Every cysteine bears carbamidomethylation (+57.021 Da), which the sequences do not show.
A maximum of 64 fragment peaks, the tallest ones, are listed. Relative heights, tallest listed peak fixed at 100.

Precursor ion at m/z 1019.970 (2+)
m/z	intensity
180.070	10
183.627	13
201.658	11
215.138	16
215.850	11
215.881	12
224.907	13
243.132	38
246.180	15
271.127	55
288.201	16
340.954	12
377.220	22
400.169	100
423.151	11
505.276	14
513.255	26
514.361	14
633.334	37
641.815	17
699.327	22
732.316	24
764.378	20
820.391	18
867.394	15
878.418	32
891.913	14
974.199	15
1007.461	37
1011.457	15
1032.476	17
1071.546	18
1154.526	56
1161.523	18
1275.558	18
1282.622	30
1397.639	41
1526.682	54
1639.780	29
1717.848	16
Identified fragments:
246.18 → y2
377.22 → y3
505.28 → y4
633.33 → y6
764.38 → y7
878.42 → y8
1007.46 → y9
1154.53 → y10
1282.62 → y11
641.82 → y11++
1397.64 → y12
699.33 → y12++
1526.68 → y13
1639.78 → y14
820.39 → y14++
271.13 → b2
400.17 → b3
513.26 → b4
1032.48 → b8
1161.52 → b9
1275.56 → b10
732.32 → b12++
243.13 → a2
1011.46 → parent-NH3++
Candidates:
1. (+27.99)-EIELEDKFENMGAQMVK - 85%
Molecular formula: C87H139N21O31S2; Matched intensity: 78%; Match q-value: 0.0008; Neutral mass: 2037.925 Da; Order not fixed by the main ion series: E1-I2, V16-K17

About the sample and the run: The proteins had been digested by trypsin. Fragmentation was carried out by HCD, with Orbitrap Fusion Lumos as the instrument.